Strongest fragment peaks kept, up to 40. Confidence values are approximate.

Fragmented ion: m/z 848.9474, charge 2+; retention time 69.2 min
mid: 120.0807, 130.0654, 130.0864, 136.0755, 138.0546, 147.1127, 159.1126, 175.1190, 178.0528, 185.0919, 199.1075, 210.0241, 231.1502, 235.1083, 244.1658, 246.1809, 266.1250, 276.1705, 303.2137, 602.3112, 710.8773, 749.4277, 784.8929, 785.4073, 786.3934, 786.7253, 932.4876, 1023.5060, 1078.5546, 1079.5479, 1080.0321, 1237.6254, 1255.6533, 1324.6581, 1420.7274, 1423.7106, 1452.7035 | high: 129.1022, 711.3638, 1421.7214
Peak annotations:
147.1127 y1 +K
246.1809 y2 +V
932.4876 y8
1079.5479 y9 +F
1237.6254 y11 +GT
1324.6581 y12 +S
1421.7214 y13 +P
711.3638 y13++
784.8929 y14++ +F
276.1705 b2 +KF
129.1022 y1-H2O
130.0864 y1-NH3
120.0807 F immonium
Best match: KFPSGTFEQ[+0.9840]VSQ[+0.9840]LVK
Match confidence: 0.95
Precursor error: +4.9 ppm; Explained intensity: 52%; Protein: Vitamin D-binding protein (GC, P02774); Position in protein: 51-65; Order not shown by the fragments: G5-T6, E8-L13

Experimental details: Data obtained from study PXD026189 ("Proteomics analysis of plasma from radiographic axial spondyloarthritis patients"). Sample from Homo sapiens. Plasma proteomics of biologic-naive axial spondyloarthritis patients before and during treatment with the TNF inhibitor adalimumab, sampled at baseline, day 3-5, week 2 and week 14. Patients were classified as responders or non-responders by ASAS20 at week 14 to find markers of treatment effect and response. The sample: material: depleted plasma; treatment: adalimumab; clinical group: axial spondyloarthritis, non-responder. Digestion: trypsin. Instrument = Q Exactive HF.